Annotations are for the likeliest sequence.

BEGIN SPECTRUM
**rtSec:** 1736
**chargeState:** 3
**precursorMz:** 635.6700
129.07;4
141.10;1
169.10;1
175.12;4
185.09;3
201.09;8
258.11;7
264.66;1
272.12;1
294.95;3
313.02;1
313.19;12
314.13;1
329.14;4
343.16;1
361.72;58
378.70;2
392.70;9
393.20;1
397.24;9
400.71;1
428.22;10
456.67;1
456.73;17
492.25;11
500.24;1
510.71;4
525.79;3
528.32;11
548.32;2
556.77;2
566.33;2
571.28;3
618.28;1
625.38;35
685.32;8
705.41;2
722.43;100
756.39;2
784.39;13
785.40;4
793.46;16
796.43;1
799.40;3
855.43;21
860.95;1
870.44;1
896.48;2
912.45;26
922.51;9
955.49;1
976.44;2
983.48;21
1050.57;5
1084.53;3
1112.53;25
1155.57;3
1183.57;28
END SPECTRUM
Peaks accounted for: 175.12 (y1), 528.32 (y4), 264.66 (y4^2), 625.38 (y5), 313.19 (y5^2), 722.43 (y6), 361.72 (y6^2), 793.46 (y7), 397.24 (y7^2), 922.51 (y8), 1050.57 (y10), 525.79 (y10^2), 796.43 (y15^2), 860.95 (y16^2), 896.48 (y17^2), 185.09 (b2), 314.13 (b3), 571.28 (b5), 685.32 (b6), 343.16 (b6^2), 784.39 (b7), 392.70 (b7^2), 855.43 (b8), 428.22 (b8^2), 912.45 (b9), 456.73 (b9^2), 983.48 (b10), 492.25 (b10^2), 1112.53 (b11), 556.77 (b11^2), 1183.57 (b12), 705.41 (y6-NH3), 756.39 (a7), 955.49 (a10), 1084.53 (a11), 1155.57 (a12), 129.07 (int(AG)), 141.10 (int(AP-CO)), 169.10 (int(AP)), 201.09 (int(AE)), 258.11 (int(GAE)), 272.12 (int(AEA)), 329.14 (int(AGAE))
Best match: (ac)-AAETRNVAGAEAPPPQKR, 0.99
Modified residues: acetylation on the N-terminus
Molecular formula: C80H133N27O27
Calculated monoisotopic mass: 1903.9864 Da
Precursor mass error: +0.9 ppm
Taxon: Homo sapiens
Neutral mass: 1903.988 Da

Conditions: Taxonomy: Homo sapiens. Protease used: trypsin. Frag. method: HCD.